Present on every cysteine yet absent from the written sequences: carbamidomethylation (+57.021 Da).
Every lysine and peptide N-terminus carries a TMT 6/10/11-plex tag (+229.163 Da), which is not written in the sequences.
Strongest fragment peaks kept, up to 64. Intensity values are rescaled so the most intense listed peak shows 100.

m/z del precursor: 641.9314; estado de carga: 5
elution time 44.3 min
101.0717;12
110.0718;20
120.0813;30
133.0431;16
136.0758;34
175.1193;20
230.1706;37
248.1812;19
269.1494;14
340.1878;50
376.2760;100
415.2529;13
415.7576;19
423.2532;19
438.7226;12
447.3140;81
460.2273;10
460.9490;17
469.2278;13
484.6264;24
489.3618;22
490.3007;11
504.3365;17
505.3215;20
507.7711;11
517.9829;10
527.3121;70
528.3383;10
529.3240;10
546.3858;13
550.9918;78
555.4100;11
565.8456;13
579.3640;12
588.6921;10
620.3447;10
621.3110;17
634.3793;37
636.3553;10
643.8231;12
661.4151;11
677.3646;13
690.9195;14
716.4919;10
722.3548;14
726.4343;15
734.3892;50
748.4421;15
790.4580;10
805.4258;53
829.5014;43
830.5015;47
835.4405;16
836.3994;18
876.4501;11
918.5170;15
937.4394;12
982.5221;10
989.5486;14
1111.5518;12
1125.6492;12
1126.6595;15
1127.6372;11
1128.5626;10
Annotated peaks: y1 +K = 376.2760 | y2 +A = 447.3140 | y3 +V = 546.3858 | y4 +D = 661.4151 | y5 +S = 748.4421 | b3 +DEF = 621.3110 | b4 +T = 722.3548 | b5 +N = 836.3994 | b6 +T = 937.4394 | immonium F = 120.0813 | immonium C(cam) = 133.0431 | immonium Y = 136.0758 | intact tag = 230.1706
Call: DEFTNTCPSDKEVEIAYSDVAK (0.90)
Chemical formula: C131[13C]12H224N29[15N]3O48S
Calculated monoisotopic mass: 3204.6105 Da
Share of listed intensity explained: 28%
Cleavages seen: 9 of 21
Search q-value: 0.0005
Organism: Rattus norvegicus
Observed mass: 3204.621 Da
Residues the ladder does not order: D1-F3, C7-Y17
Likely also present: KEELATHLAQAIAGGDEK, charge 4, m/z 642.87; its peaks: y2 = 505.3215 | y3 = 620.3447 | y4 = 677.3646 | y5 = 734.3892 | y6 = 805.4258 | y7 = 918.5170 | y8 = 989.5486

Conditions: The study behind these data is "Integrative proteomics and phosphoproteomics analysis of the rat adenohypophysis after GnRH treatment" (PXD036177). The sample originates from Rattus norvegicus. The sample: material: adenohypophysis; multiplexed conditions: negative control and GnRH (gonadorelin) treated. The proteins underwent trypsin digestion. Instrument: Q Exactive HF (fragmentation by HCD).